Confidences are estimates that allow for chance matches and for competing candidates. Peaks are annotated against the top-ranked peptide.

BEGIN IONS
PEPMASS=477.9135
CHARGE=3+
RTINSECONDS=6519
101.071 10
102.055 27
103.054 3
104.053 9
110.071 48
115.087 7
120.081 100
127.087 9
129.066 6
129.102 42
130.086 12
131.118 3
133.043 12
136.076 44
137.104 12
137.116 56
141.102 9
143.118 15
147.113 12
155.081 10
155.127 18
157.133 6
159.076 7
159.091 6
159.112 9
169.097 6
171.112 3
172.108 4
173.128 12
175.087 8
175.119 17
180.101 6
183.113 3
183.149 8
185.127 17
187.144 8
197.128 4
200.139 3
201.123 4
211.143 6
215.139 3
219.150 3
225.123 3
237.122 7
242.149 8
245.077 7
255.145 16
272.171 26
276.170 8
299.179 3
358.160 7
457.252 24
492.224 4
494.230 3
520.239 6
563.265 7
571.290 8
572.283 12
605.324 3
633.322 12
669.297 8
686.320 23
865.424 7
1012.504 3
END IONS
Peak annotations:
120.081,imm. F
102.055,imm. E
272.171,y2
457.252,y4
686.320,y6
175.119,y1
255.145,y2-NH3
572.283,y5
633.322,b5
101.071,imm. Q
669.297,y6-NH3
276.170,b2
358.160,EDL internal
520.239,b4
605.324,a5
Peptide matches:
1. FKEDLLNN[Deamidated]GQPR | 0.95
2. FKEDLLN[Deamidated]NGQPR | 0.05
The site of the modification is ambiguous.
Mods: deamidation on N8
Chemical formula: C62H98N18O21
Theoretical neutral mass: 1430.7154 Da
Error: +2.3 ppm
Explained intensity: 37%
Bond coverage: 8 of 11
Protein: Palladin (PALLD, Q8WX93)
Protein positions: 914-925
Species: Homo sapiens
Precursor neutral mass: 1430.719 Da

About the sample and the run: Species of origin: Homo sapiens. Protein digestion was performed with trypsin. Dissociation method: HCD.